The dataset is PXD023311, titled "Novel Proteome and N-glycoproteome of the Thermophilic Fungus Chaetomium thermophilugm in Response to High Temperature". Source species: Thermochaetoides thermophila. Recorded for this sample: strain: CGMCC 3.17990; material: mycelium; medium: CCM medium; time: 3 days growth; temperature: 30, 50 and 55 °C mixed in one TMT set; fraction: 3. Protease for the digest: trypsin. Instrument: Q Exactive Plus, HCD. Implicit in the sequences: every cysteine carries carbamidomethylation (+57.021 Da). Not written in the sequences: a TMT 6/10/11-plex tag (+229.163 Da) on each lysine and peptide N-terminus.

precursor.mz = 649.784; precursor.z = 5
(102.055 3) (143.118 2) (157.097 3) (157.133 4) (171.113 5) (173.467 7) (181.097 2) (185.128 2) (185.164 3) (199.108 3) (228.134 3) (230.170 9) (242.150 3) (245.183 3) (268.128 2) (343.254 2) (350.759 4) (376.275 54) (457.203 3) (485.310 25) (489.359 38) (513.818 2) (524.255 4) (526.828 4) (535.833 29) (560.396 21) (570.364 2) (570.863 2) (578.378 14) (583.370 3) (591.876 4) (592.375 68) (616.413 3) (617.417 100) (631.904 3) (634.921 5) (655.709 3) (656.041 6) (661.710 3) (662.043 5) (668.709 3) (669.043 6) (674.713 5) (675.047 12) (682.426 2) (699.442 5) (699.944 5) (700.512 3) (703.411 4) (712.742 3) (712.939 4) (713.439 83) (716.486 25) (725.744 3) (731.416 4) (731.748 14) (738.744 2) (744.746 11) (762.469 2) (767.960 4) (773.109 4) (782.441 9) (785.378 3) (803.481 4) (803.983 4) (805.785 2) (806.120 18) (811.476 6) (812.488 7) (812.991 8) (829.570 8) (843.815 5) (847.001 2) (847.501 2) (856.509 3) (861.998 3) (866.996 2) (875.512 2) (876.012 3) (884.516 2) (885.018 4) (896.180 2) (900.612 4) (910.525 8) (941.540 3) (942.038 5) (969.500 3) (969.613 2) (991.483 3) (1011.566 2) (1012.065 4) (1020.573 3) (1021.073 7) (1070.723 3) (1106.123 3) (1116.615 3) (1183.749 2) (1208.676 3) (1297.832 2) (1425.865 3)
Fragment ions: none
Possible peptides: none found
Precursor neutral mass: 3243.884 Da